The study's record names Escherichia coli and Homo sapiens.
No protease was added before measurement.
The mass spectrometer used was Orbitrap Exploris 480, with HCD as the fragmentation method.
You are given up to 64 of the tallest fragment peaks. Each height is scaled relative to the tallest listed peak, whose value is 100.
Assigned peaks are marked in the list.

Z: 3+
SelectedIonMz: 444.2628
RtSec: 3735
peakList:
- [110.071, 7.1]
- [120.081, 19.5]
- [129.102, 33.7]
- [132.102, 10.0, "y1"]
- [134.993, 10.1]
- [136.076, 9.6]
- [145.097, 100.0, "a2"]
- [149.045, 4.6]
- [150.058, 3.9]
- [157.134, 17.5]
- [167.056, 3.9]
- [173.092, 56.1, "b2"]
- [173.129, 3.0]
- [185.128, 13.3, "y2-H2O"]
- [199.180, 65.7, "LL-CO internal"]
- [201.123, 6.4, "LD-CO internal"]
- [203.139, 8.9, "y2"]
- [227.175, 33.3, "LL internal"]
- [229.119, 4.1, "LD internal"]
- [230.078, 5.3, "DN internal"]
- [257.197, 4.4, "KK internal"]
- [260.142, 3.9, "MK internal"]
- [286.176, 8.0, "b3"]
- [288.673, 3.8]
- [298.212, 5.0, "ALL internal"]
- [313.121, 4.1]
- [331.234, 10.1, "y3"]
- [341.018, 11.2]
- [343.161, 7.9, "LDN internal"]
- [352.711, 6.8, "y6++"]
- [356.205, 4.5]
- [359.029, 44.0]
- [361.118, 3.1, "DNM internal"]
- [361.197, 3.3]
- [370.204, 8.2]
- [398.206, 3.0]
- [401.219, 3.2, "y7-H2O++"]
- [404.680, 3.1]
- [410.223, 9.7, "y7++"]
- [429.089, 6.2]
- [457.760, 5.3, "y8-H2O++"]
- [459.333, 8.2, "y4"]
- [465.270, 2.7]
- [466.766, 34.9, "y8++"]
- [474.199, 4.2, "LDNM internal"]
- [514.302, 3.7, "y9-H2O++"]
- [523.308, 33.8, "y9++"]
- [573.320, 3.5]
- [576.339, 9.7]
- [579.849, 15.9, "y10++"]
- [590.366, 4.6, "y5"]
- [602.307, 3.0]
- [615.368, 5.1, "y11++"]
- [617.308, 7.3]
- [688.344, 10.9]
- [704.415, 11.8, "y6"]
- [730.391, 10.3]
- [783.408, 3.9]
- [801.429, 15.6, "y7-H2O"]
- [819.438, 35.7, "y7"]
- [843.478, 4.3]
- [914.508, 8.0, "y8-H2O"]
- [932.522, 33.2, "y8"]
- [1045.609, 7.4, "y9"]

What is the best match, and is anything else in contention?
TALLLDNMKKAL
Confidence: 0.99

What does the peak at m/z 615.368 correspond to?
The m/z 615.368 peak is y11++, meaning the last 11 residues (ALLLDNMKKAL), charge 2+.

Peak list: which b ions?
b2 and b3.